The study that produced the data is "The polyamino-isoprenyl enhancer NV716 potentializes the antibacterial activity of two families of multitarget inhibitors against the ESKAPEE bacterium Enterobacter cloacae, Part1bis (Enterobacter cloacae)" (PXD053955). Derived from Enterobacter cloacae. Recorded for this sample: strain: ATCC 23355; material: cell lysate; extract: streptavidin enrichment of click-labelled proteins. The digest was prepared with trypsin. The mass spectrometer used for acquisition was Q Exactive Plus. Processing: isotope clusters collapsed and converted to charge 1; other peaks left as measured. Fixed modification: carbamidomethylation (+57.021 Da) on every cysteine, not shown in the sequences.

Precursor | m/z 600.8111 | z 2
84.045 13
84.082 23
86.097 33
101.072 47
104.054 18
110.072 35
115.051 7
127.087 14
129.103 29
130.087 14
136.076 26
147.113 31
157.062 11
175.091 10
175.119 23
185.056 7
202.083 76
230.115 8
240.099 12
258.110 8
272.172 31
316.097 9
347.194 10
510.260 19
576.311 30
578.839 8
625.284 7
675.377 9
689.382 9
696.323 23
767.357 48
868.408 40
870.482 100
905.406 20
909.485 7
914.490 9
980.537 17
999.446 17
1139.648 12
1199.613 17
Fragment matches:
84.045  imm Q-NH3
86.097  imm L/I
101.072  imm Q
104.054  imm M
175.091  a2+
175.119  y1+
870.482  y7+
980.537  y8-H2O+
Interpretation: MAQPTLQQQR - 60%
Neutral mass: 1199.608 Da